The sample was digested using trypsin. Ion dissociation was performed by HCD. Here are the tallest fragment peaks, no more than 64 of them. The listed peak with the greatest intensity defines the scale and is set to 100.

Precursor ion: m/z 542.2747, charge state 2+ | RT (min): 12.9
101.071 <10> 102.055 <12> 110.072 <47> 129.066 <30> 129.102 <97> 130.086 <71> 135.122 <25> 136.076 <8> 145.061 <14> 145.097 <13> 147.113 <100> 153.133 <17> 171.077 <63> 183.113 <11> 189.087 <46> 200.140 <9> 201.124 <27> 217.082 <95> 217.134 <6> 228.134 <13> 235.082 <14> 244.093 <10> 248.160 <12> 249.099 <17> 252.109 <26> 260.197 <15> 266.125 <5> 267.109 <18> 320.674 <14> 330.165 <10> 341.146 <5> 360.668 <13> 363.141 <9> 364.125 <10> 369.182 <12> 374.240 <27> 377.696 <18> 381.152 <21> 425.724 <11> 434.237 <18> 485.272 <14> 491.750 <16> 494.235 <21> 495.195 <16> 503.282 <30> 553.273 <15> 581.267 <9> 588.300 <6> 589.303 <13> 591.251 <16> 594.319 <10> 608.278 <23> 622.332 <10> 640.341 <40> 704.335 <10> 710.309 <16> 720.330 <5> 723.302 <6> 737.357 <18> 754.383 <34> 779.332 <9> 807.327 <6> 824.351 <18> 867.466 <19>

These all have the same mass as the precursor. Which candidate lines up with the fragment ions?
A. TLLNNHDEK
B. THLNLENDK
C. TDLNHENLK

Option C, TDLNHENLK. The b and y ion matches total 2 for A, 2 for B and 16 for C.

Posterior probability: 0.99
Matched peaks: 102.06: E immonium, 110.07: H immonium, 129.10: y1-H2O, 130.09: y1-NH3, 147.11: y1, 189.09: a2, 200.14: int LN-CO, 217.08: b2, 228.13: int LN, 244.09: int EN, 249.10: int HE-H2O, 252.11: int NH, 260.20: y2, 267.11: int HE, 320.67: y5++, 330.17: b3, 363.14: int NHE-H2O, 369.18: y6-NH3++, 374.24: y3, 377.70: y6++, 381.15: int NHE, 425.72: y7-NH3++, 434.24: y7++, 485.27: y4-H2O, 491.75: y8++, 494.24: int LNHE, 495.20: int NHEN, 503.28: y4, 553.27: a5, 581.27: b5, 622.33: y5-H2O, 640.34: y5, 710.31: b6, 737.36: y6-NH3, 754.38: y6, 807.33: b7-NH3, 824.35: b7, 867.47: y7